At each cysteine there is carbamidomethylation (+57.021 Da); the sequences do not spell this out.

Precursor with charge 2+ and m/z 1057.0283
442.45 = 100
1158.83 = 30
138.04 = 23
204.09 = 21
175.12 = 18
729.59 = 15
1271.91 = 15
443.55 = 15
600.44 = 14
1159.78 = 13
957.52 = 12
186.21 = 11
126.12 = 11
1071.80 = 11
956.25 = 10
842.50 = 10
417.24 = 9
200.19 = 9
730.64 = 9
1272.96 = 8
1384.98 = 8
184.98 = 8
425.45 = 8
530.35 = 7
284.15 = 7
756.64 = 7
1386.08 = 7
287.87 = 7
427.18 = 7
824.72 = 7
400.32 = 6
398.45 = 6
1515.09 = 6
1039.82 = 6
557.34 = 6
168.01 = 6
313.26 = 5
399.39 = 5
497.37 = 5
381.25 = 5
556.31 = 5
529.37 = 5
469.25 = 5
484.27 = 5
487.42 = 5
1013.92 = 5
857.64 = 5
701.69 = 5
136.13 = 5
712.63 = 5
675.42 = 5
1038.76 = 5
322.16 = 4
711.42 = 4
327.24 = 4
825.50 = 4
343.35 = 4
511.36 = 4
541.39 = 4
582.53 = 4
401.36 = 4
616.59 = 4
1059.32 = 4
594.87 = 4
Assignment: IAQSEAELISDEAQADPGLR
Conf.: 99%
PTMs: none
Precursor mass error: +4.0 ppm
Bonds covered: 12 of 19
Observed mass: 2112.042 Da
Peaks accounted for: 175.12 (y1) | 313.26 (b3) | 327.24 (y3-H2O) | 400.32 (b4) | 425.45 (y4-NH3) | 442.45 (y4) | 443.55 (y4 isotope) | 511.36 (b5-H2O) | 529.37 (b5) | 557.34 (y5) | 582.53 (b6-H2O) | 600.44 (b6) | 701.69 (a7) | 711.42 (b7-H2O) | 712.63 (b7-NH3) | 729.59 (b7) | 730.64 (b7 isotope) | 756.64 (y7) | 824.72 (b8-H2O) | 842.50 (b8) | 857.64 (y16(2+)) | 1071.80 (y10) | 1158.83 (y11) | 1159.78 (y11 isotope) | 1271.91 (y12) | 1272.96 (y12 isotope) | 1384.98 (y13) | 1386.08 (y13 isotope)

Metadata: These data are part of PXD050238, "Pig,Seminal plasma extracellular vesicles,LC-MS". Sample source (organism): Sus scrofa domesticus. Conditions of this sample: strain: Yorkshire; material: seminal plasma extracellular vesicles; extract: ultracentrifugation-isolated vesicles, urea lysis, FASP trypsin digest. Protease: trypsin. The mass spectrometer used was Orbitrap Fusion, with HCD as the fragmentation method. Fragment m/z values are accurate only to about 0.5.